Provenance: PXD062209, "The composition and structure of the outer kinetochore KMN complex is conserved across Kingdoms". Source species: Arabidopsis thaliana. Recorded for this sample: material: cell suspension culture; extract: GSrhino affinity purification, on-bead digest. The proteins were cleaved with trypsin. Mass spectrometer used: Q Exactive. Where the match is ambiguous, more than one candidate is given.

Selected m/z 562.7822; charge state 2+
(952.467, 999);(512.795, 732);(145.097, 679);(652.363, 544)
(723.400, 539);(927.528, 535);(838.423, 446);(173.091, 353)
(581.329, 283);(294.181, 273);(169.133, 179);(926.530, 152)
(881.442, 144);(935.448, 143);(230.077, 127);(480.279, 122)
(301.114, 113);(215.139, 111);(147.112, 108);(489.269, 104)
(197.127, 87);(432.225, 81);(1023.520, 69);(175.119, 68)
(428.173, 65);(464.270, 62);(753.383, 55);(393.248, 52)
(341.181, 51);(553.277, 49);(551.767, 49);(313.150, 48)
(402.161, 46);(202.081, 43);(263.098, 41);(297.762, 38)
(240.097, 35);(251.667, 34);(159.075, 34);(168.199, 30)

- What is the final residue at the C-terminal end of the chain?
  K (lysine).

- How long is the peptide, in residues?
  It has 11 residues.

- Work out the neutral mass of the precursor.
  Subtract 1.00728 from the m/z and multiply the result by 2: 1123.550 Da.

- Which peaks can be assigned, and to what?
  {"145.097": "a2", "147.112": "y1", "173.091": "b2", "202.081": "ND-CO internal", "230.077": "ND internal", "294.181": "y2", "301.114": "AND internal", "393.248": "y3", "402.161": "b4", "480.279": "y4", "581.329": "y5", "652.363": "y6", "723.400": "y7", "838.423": "y8", "935.448": "y9-NH3", "952.467": "y9"}

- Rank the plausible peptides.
    TANDAATSVFK (confidence 99%)

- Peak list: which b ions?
  b2 and b4.